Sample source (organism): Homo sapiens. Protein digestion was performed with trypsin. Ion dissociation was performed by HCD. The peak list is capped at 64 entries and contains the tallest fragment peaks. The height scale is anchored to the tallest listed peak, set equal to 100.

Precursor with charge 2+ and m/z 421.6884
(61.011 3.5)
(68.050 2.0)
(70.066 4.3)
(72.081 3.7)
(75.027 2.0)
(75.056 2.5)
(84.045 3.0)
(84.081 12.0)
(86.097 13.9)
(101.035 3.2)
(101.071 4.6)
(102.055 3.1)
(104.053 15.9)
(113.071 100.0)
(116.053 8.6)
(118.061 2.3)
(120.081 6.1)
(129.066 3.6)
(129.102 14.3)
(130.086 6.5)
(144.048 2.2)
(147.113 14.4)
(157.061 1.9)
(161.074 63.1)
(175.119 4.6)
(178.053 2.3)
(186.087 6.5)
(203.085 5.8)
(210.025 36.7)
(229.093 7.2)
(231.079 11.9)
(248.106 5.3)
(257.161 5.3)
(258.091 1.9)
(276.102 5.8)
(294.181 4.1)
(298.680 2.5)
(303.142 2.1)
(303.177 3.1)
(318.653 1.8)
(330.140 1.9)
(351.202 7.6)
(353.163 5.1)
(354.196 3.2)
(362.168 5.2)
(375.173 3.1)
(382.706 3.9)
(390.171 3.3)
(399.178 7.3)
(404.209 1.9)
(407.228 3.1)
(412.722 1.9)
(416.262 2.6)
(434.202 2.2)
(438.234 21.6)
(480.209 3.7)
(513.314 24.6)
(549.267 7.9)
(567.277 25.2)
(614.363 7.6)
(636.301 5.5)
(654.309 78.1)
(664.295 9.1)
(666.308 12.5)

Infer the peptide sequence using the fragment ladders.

The precursor's neutral mass is 841.362 Da, given m/z 421.6884 and charge 2+.

Stepping through the y ions from the C-terminus, beginning from water plus a proton (19.018):
y1 147.113: +128.095 = K
y2 294.181: +147.068 = F
y3 351.202: +57.021 = G
y4 438.234: +87.032 = S
y5 567.277: +129.043 = E
y6 654.309: +87.032 = S
MH+ minus the last y ion: 188.06 = M with the terminal +57.02

This spectrum was matched to [Carbamidomethyl]-MSESGFK, which has a computed mass of 841.364 Da.

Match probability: 85%
Other contenders: M[Carbamidomethyl]SESGFK (5%)
Annotated peaks, taking the likeliest candidate: imm. E-H2O = 84.045 | imm. K-NH3 = 84.081 | imm. E = 102.055 | imm. M = 104.053 | imm. F = 120.081 | y1-H2O = 129.102 | y1-NH3 = 130.086 | y1 = 147.113 | a1 = 161.074 | a2 = 248.106 | b2-H2O = 258.091 | b2 = 276.102 | y2 = 294.181 | y6-H2O^2+ = 318.653 | y3 = 351.202 | y4 = 438.234 | y5-H2O = 549.267 | y5 = 567.277 | y6-H2O = 636.301 | y6 = 654.309